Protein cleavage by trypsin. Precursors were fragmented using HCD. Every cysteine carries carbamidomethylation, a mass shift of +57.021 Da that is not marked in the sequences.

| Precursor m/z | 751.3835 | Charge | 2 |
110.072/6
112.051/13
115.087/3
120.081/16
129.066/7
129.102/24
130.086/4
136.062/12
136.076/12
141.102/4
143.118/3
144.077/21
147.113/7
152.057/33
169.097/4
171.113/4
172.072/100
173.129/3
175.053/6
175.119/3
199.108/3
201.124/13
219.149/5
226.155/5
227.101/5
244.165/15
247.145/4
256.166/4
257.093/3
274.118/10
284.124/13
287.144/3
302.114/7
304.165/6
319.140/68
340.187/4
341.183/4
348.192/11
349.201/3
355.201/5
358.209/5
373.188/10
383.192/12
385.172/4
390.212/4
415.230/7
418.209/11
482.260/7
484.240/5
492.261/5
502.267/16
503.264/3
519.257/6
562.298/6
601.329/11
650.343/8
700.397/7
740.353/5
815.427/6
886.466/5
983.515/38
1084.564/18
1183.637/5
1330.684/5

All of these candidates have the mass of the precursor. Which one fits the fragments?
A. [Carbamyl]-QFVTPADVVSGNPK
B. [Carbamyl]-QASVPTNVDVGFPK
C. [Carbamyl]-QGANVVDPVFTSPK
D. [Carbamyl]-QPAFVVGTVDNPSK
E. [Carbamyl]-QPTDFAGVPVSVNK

Answer: A ([Carbamyl]-QFVTPADVVSGNPK). b and y ions that find a matching peak: 17 for A, 4 for B, 4 for C, 3 for D and 3 for E.

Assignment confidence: 0.99
Explained peaks: 172.072 [b1], 319.140 [b2], 983.515 [y10], 129.102 [y1-H2O], 144.077 [a1], 1084.564 [y11], 502.267 [y5], 120.081 [F immonium], 244.165 [y2], 201.124 [internal VT], 284.124 [internal PAD], 383.192 [internal PADV], 418.209 [b3], 601.329 [y6], 348.192 [internal FVT], 482.260 [internal PADVV], 415.230 [y4], 700.397 [y7], 302.114 [b2-NH3], 147.113 [y1], 815.427 [y8], 519.257 [b4], 492.261 [y10++], 219.149 [internal FV-CO], 1183.637 [y12], 358.209 [y3], 886.466 [y9], 226.155 [y2-H2O], 247.145 [internal FV], 169.097 [internal PA], 141.102 [internal PA-CO], 171.113 [internal TP-CO], 390.212 [a3], 385.172 [internal TPAD], 130.086 [y1-NH3], 341.183 [y3-NH3], 199.108 [internal TP], 173.129 [internal VT-CO]